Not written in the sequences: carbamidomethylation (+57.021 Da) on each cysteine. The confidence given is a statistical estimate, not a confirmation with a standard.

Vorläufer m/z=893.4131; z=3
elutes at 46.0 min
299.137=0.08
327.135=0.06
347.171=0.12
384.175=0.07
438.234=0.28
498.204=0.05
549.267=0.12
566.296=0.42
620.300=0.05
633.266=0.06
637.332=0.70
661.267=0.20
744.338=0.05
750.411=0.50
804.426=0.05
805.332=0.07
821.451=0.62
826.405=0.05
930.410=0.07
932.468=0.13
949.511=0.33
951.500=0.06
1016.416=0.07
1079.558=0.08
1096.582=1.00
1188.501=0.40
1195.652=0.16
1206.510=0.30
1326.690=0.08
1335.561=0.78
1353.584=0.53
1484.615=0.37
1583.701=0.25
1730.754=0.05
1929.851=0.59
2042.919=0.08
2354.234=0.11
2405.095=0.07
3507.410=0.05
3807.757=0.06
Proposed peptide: unknown
Observed mass: 2677.217 Da

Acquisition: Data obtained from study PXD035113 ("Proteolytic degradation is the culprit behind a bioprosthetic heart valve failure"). The analysed material came from Homo sapiens. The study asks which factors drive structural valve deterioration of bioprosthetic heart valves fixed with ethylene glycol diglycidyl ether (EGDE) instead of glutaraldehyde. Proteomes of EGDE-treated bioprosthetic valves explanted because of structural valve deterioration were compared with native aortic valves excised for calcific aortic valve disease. Leaflet tissue homogenised in T-PER with protease inhibitors, acetone precipitation, urea, DTT/iodoacetamide, trypsin digestion, C18 ZipTip desalting; nanoUHPLC C18 (Bruker Fifteen column), timsTOF Pro DDA-PASEF, positive mode. Protein cleavage by trypsin.